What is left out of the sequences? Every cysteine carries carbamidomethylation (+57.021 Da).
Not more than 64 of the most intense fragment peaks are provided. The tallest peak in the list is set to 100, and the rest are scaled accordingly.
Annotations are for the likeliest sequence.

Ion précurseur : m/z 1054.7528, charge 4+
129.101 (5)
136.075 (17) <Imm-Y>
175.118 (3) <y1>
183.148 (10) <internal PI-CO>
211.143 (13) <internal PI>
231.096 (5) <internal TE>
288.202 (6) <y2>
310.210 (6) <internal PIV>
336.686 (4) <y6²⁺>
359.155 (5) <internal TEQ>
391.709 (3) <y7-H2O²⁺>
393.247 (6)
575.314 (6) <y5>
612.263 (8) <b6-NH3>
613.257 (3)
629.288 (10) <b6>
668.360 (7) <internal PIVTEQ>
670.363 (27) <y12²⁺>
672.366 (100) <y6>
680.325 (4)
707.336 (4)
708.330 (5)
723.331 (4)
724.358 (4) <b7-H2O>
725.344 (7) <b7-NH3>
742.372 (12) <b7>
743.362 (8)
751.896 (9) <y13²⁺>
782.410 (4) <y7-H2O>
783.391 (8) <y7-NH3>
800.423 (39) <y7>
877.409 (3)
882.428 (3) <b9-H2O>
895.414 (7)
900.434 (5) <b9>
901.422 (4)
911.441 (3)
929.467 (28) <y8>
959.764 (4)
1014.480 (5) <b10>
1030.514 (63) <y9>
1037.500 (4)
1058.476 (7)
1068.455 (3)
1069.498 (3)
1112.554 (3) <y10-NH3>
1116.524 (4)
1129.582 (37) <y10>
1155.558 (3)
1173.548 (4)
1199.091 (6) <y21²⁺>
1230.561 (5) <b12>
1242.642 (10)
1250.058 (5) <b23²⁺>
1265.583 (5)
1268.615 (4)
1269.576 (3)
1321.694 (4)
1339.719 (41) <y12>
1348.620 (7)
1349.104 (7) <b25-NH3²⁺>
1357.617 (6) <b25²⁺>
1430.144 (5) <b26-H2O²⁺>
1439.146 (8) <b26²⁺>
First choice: ISNANEISANTN[Deamidated]NTCTISTSKFESQYPIVTEQPSAEIR (0.55); else ISNANEISANTNN[Deamidated]TCTISTSKFESQYPIVTEQPSAEIR (0.15); else ISNANEISAN[Deamidated]TNNTCTISTSKFESQYPIVTEQPSAEIR (0.10)
Same sequence; the site is what is uncertain.
Protein match: SWI/SNF global transcription activator complex subunit SWP82 (SWP82, P43554) | Organism: Saccharomyces cerevisiae | Neutral mass: 4214.982 Da

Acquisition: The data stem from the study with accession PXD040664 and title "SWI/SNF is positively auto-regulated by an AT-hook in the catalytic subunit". Sample organism: Saccharomyces cerevisiae. Sample conditions: material: purified SWI/SNF complex bound to nucleosomes; treatment: BS3 crosslinking; dose: 115 uM BS3; time: 2 h crosslinking. The peptides result from digestion with trypsin. Setup: LTQ Orbitrap Elite, HCD.